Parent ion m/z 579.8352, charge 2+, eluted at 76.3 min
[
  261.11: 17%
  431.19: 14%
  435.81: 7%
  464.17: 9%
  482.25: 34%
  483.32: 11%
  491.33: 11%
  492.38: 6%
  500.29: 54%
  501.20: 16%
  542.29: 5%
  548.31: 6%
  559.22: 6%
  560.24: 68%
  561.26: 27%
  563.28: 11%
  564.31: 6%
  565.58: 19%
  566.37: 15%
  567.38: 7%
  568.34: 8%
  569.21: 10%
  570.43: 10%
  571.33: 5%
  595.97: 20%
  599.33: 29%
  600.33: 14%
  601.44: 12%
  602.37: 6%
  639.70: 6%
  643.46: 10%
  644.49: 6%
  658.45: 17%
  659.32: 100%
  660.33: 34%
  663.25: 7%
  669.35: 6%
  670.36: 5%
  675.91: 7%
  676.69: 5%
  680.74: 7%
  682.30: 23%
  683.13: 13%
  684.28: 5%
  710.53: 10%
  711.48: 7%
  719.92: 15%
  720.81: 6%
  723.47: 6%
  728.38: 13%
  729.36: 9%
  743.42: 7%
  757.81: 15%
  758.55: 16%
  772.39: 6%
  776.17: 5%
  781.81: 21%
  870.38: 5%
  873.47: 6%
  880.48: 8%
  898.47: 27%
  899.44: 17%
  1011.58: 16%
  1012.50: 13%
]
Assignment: ATITIVEGILE
Probability: 99%
PTMs: none
Theoretical neutral mass: 1157.6544 Da
Share of listed intensity explained: 56%
Bonds covered: 7 of 10
Protein: Transmembrane glycoprotein NMB (Gpnmb, Q99P91)
Residues: 383-393
Species: Mus musculus
Observed mass: 1157.656 Da
Peak labels: 261.11 y2, 431.19 y4, 560.24 y5, 659.32 y6, 772.39 y7, 873.47 y8, 500.29 b5, 599.33 b6, 728.38 b7, 898.47 b9, 1011.58 b10, 542.29 y5-H2O, 482.25 b5-H2O, 880.48 b9-H2O, 483.32 b5-H2O iso1, 501.20 b5 iso1, 561.26 y5 iso1, 600.33 b6 iso1, 660.33 y6 iso1, 899.44 b9 iso1, 1012.50 b10 iso1

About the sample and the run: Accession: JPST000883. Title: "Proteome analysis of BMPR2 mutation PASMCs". The sample analysed here came from Mus musculus. Protease: trypsin. Spectra from Orbitrap Fusion ETD. Fragment masses are of low resolution, good to about 0.5 m/z.